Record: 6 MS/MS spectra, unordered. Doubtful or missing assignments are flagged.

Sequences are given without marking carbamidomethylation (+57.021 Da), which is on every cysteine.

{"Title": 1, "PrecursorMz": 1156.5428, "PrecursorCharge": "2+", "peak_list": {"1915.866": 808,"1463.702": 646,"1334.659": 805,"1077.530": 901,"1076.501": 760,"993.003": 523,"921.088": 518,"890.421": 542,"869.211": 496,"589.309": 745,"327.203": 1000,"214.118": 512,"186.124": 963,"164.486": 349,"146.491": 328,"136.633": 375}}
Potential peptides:
1. NVLASSDYEGTVSVWDAGTGQR	60%
Observed mass: 2311.071 Da
Interpreted peaks: 589.31 [y6], 890.42 [y8], 1076.50 [y10], 214.12 [b2], 327.20 [b3], 186.12 [a2]

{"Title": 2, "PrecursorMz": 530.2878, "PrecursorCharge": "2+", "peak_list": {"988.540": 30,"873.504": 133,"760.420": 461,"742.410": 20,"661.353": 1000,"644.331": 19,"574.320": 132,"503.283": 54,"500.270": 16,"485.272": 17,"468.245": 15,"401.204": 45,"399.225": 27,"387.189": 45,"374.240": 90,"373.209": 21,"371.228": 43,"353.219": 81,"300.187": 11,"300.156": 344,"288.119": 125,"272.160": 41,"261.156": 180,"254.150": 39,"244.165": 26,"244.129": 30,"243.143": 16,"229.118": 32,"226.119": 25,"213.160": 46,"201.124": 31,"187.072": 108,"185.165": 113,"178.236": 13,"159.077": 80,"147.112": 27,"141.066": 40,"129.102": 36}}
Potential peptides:
1. ADLVSAEINK	99%
Precursor mass error: +0.2 ppm
Organism: Trichoplusia ni
Observed mass: 1058.561 Da
Interpreted peaks: 147.11 [y1], 261.16 [y2], 374.24 [y3], 503.28 [y4], 574.32 [y5], 661.35 [y6], 760.42 [y7], 873.50 [y8], 988.54 [y9], 187.07 [b2], 300.16 [b3], 399.23 [b4], 129.10 [y1-18], 243.14 [y2-18], 244.13 [y2-17], 485.27 [y4-18], 644.33 [y6-17], 742.41 [y7-18], 468.25 [b5-18], 159.08 [a2], 272.16 [a3], 371.23 [a4], 185.17 [internal LV-28], 201.12 [internal DL-28], 213.16 [internal LV], 229.12 [internal DL], 288.12 [internal SAE], 387.19 [internal VSAE], 401.20 [internal SAEI]

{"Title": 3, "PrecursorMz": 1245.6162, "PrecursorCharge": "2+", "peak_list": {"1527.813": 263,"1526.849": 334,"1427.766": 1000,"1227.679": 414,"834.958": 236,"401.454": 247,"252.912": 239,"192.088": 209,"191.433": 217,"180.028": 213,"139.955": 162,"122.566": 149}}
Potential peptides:
1. NSSNTMESLVEATANLNLLANQR	60%
Observed mass: 2489.218 Da
Interpreted peaks: 1227.68 [y11], 1427.77 [y13], 1526.85 [y14]

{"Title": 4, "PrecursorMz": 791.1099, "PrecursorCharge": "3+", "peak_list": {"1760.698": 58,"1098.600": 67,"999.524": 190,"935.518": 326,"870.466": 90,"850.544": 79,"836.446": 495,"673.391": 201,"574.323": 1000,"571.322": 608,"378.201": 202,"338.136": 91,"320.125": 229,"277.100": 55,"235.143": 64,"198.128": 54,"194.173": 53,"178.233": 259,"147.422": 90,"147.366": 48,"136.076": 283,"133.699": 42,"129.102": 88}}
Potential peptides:
1. VKIEPALVEEGSALVYVPVSSGK	90%
Precursor mass error: +1.4 ppm
Observed mass: 2370.308 Da
Interpreted peaks: 378.20 [y4], 574.32 [y6], 673.39 [y7], 836.45 [y8], 935.52 [y9], 850.54 [b8], 129.10 [y1-18], 136.08 [imm(Y)]

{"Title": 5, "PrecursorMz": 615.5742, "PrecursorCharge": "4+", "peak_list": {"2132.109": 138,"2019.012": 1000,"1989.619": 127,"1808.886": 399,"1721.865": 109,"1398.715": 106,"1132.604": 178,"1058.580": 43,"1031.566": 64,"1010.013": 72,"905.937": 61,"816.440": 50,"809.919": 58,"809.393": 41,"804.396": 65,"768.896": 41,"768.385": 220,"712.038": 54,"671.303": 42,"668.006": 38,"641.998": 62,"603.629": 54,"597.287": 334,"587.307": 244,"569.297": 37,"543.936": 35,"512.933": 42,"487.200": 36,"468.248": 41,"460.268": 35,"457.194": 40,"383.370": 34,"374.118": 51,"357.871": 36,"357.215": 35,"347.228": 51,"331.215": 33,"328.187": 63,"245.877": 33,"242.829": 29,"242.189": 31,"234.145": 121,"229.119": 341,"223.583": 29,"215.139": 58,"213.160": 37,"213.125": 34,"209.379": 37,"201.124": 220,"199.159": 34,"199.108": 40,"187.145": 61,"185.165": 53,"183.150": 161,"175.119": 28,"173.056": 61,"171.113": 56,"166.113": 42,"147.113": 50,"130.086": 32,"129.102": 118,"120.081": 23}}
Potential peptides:
1. VEVLPISWHATLHSGETGVDRR	90%
Precursor mass error: -1.6 ppm
Observed mass: 2458.268 Da
Interpreted peaks: 175.12 [y1], 331.22 [y2], 166.11 [y2^2+], 1398.72 [y13], 768.39 [y14^2+], 1721.87 [y15], 1808.89 [y16], 603.63 [y16^3+], 2019.01 [y18], 1010.01 [y18^2+], 2132.11 [y19], 229.12 [b2], 328.19 [b3], 1132.60 [b10], 201.12 [a2], 185.17 [internal VL-28], 187.15 [internal TL-28], 213.16 [internal VL], 215.14 [internal TL]

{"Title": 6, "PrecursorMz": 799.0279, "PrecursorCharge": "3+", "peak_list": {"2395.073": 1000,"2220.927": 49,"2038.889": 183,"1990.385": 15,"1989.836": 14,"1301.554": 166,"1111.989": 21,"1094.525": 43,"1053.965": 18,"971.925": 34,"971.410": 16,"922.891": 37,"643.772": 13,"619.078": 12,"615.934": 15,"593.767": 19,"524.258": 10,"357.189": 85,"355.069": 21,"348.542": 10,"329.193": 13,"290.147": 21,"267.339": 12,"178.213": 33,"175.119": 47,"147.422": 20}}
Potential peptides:
1. AERPPPPAYDDRYNGYGGEDR	90%
Precursor mass error: -0.3 ppm
Organism: Trichoplusia ni
Observed mass: 2394.062 Da
Interpreted peaks: 175.12 [y1], 290.15 [y2], 593.77 [y10^2+], 1301.55 [y11], 922.89 [y16^2+], 2038.89 [y18], 357.19 [b3], 1094.53 [b10], 329.19 [a3], 2395.07 [p]

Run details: Species in the dataset: Spodoptera frugiperda and Trichoplusia ni. Peptides were generated by digestion with trypsin. Multiply charged fragments may be listed at their singly charged m/z, since the data were charge-deconvoluted.